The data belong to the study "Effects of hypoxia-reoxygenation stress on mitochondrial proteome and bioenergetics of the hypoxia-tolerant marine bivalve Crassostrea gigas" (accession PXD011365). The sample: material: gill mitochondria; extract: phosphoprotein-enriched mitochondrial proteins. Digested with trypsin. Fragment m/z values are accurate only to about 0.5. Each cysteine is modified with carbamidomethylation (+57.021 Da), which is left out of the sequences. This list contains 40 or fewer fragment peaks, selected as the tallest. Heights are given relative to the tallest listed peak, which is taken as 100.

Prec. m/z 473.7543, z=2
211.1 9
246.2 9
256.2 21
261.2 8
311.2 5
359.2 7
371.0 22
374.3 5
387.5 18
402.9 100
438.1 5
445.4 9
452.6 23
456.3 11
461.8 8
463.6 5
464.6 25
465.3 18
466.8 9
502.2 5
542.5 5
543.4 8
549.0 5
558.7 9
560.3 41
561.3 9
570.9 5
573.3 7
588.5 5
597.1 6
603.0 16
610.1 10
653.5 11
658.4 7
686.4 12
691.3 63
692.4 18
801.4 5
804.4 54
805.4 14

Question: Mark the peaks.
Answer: 256.2 b3; 261.2 y2; 359.2 a4; 374.3 y3; 402.9 y7 2+; 445.4 y4; 464.6 p-H2O 2+; 502.2 b5; 543.4 y5-NH3; 560.3 y5; 561.3 y5 isotope; 573.3 b6; 658.4 a7; 686.4 b7; 691.3 y6; 692.4 y6 isotope; 804.4 y7; 805.4 y7 isotope

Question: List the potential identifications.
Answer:
1) AALMDALNK (confidence 99%)

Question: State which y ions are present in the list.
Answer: y2, y3, y4, y5, y6 and y7.